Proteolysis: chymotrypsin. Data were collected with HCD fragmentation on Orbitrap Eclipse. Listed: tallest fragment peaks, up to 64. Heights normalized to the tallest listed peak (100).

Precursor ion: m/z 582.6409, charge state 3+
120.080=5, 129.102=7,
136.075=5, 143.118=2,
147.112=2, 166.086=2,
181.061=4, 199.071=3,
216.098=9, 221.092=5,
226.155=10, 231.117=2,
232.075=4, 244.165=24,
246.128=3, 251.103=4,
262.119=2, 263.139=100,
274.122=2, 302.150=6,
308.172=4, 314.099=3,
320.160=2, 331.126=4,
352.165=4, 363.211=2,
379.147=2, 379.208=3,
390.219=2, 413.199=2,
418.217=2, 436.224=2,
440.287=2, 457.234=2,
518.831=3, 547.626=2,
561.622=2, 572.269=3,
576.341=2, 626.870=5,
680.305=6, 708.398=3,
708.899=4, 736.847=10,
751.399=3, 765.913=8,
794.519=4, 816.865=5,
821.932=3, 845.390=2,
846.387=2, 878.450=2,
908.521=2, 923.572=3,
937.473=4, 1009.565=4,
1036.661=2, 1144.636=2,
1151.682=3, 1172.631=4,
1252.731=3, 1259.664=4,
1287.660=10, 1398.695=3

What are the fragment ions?
y1 at 147.112, y2 at 244.165, y4 at 440.287, y7 at 794.519, y8 at 923.572, y9 at 1036.661, y9^2 at 518.831, y10 at 1151.682, y10^2 at 576.341, y11 at 1252.731, y11^2 at 626.870, y12^2 at 708.398, y13^2 at 765.913, b2 at 216.098, b3 at 331.126, y1-H2O at 129.102, y2-H2O at 226.155, b2-NH3 at 199.071, b3-NH3 at 314.099, internal-DLEV at 457.234, Imm-Y at 136.075, y12^2+i at 708.899

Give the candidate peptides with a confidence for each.
SQDYTDLEVRVPVPK 99%

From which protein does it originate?
NudC domain-containing protein 3 (NUDCD3, Q8IVD9), residues 193 to 207.

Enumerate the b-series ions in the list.
b2 and b3.

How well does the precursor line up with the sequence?
Since the calculated m/z is 582.6405, the error works out to +0.7 ppm.